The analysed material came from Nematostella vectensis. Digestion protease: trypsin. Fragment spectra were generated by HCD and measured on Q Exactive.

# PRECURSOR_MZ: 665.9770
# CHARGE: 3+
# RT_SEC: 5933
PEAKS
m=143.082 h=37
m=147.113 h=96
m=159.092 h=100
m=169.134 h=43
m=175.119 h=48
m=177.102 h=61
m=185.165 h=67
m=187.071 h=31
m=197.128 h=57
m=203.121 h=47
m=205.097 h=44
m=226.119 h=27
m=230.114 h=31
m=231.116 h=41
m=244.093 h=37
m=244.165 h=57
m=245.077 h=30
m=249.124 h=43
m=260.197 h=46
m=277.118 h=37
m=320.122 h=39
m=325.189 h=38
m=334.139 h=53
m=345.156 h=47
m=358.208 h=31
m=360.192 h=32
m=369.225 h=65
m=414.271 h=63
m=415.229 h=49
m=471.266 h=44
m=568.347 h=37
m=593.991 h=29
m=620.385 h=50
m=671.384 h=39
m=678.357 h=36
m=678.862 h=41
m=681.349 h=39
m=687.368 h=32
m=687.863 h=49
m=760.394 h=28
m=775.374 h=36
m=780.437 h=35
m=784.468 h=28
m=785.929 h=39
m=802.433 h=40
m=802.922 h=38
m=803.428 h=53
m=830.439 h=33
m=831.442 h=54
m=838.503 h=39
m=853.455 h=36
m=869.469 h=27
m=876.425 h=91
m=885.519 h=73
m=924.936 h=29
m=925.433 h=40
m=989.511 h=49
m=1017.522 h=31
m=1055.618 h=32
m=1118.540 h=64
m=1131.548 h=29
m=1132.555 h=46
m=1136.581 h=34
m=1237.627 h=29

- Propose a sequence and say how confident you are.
  FGDEYFTFITEC[Carbamidomethyl]KNPK
Estimated confidence: very high, 99%

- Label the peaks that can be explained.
  147.113 y1, 244.165 y2, 358.208 y3, 775.374 y6, 876.425 y7, 989.511 y8, 1136.581 y9, 1237.627 y10, 924.936 y15++, 205.097 b2, 320.122 b3, 177.102 a2, 925.433 y15++ isotope

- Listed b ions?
  b2 and b3.

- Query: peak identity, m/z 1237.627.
  The ion at m/z 1237.627 is y10, corresponding to the last 10 residues (TFITECKNPK), charge 1+.

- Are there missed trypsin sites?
  Uncut after K13; total 1.